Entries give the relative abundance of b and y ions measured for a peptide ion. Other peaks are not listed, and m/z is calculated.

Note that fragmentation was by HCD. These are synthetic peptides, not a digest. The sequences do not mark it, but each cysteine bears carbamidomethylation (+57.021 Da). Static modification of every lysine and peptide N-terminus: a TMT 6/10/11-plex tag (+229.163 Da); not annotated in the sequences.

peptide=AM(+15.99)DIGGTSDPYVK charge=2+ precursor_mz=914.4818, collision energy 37
301.207 = 180 <b1>
376.276 = 490 <y1>
448.243 = 30 <b2>
475.344 = 210 <y2>
563.270 = 140 <b3>
638.407 = 50 <y3>
676.354 = 40 <b4>
733.375 = 10 <b5>
735.460 = 999 <y4>
790.397 = 20 <b6>
850.487 = 40 <y5>
937.519 = 40 <y6>
1038.567 = 20 <y7>
1093.503 = 60 <b9>
1095.588 = 20 <y8>
1152.610 = 40 <y9>
1265.694 = 30 <y10>
1380.721 = 10 <y11>

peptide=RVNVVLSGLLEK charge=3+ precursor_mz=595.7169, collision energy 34
300.195 = 46 <b3++>
309.705 = 93 <y3++>
349.729 = 139 <b4++>
376.276 = 558 <y1>
386.271 = 23 <b1>
399.263 = 581 <b5++>
455.805 = 604 <b6++>
499.321 = 395 <b7++>
505.318 = 999 <y2>
527.832 = 813 <b8++>
584.374 = 929 <b9++>
618.402 = 720 <y3>
640.916 = 325 <b10++>
698.451 = 46 <b4>
705.438 = 116 <b11++>
731.486 = 93 <y4>
788.508 = 186 <y5>
797.519 = 93 <b5>
875.540 = 232 <y6>
910.604 = 70 <b6>
988.624 = 93 <y7>
997.636 = 23 <b7>
1054.657 = 116 <b8>
1167.741 = 70 <b9>

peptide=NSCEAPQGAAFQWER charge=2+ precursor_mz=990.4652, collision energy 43
175.119 = 999 <y1>
304.162 = 140 <y2>
344.213 = 759 <b1>
431.245 = 360 <b2>
490.241 = 140 <y3>
591.276 = 420 <b3>
618.299 = 70 <y4>
720.318 = 799 <b4>
765.368 = 70 <y5>
775.346 = 30 <y13++>
791.356 = 609 <b5>
836.405 = 60 <y6>
888.408 = 20 <b6>
907.442 = 30 <y7>
964.464 = 80 <y8>
1016.467 = 60 <b7>
1073.488 = 50 <b8>
1092.522 = 20 <y9>
1144.525 = 40 <b9>
1189.575 = 120 <y10>
1215.562 = 20 <b10>
1260.612 = 70 <y11>
1389.655 = 20 <y12>